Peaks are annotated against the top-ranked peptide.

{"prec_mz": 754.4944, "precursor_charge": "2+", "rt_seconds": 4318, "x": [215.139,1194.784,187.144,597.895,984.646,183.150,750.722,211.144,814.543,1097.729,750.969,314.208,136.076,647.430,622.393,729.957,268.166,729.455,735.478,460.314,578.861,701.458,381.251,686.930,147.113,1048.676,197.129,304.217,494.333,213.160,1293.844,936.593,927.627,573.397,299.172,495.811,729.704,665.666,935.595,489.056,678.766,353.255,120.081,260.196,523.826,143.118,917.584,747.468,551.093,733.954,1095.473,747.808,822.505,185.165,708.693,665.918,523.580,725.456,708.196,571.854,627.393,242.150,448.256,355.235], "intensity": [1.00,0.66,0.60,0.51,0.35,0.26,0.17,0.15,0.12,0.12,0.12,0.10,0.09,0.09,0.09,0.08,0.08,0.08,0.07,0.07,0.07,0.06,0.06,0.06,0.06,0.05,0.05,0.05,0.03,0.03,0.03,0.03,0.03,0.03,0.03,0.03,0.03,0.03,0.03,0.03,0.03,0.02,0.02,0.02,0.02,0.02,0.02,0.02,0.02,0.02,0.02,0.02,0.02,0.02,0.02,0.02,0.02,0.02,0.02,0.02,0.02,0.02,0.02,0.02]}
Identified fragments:
147.113,y1 +K
260.196,y2 +L
460.314,y4 +SL
573.397,y5 +I
701.458,y6 +Q
814.543,y7 +L
927.627,y8 +L
984.646,y9 +G
1097.729,y10 +L
1194.784,y11 +P
597.895,y11++
1293.844,y12 +V
647.430,y12++
215.139,b2 +TI
314.208,b3 +V
935.595,b9
1048.676,b10 +I
197.129,b2-H2O
917.584,b9-H2O
187.144,a2
183.150,internal-PL-CO
185.165,internal-IV-CO
211.144,internal-PL
213.160,internal-IV
242.150,internal-LQ
268.166,internal-PLG
355.235,internal-LLQ
381.251,internal-PLGL
494.333,internal-PLGLL
622.393,internal-PLGLLQ
936.593,b9 13C
Matches:
1) TIVPLGLLQISLLK - 99%
Modifications: none | Precursor error: -0.4 ppm | Explained intensity: 78% | Backbone bonds with an ion: 11 of 13 | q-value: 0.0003 | Source protein: Phosphoenolpyruvate carboxylase (ppc, P74299) | Neutral mass: 1506.974 Da | Residues the ladder does not order: T1-I2, S11-L12

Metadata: Taxon: Synechocystis sp. PCC 6803 substr. GT-I. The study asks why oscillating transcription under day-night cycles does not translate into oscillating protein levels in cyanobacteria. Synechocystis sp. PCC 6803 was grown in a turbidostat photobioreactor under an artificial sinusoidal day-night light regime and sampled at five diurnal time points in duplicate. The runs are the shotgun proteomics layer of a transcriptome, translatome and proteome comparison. Conditions of this sample: strain: PCC 6803 substrain GT-I; material: cells; medium: BG-11; setting: turbidostat photobioreactor, artificial day-night light regime, 7% CO2. enzyme=trypsin. Acquired on Q Exactive HF with HCD.